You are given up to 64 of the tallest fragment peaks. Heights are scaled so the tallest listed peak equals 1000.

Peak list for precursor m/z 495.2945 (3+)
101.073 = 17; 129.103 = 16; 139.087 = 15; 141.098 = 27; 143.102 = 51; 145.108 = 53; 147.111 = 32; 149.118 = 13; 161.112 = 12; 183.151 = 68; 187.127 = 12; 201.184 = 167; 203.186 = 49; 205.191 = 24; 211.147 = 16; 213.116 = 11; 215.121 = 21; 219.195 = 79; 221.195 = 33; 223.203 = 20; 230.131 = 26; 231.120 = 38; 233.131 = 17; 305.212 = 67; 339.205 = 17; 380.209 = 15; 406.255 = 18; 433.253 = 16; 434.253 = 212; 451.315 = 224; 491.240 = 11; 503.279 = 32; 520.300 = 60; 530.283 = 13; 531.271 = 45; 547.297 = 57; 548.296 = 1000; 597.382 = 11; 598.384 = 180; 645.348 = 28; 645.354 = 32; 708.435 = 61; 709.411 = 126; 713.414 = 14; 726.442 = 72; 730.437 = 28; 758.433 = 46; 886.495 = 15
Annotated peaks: whole tag at 305.21 | a1 at 406.26 | b1 at 434.25 | y1 at 451.32 | a2 at 520.30 | b2-H2O at 530.28 | b2-NH3 at 531.27 | b2 at 548.30 | y2 at 598.38 | b3 at 645.35 | y3-H2O at 708.44 | y3-NH3 at 709.41 | y3 at 726.44 | a4 at 730.44 | b4 at 758.43 | b5 at 886.50
Ranking: {"[iTRAQ8plex]-ENPLQFK[iTRAQ8plex]": 0.99}
Precursor mass error: -2.6 ppm | Matched intensity: 68% | Cleavages seen: 6 of 6

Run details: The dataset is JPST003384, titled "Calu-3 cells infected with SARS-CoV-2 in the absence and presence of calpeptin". The sample derives from Homo sapiens. Conditions of this sample: strain: Calu-3; material: cells. Cleaved with trypsin. Analysis was carried out on TripleTOF 5600.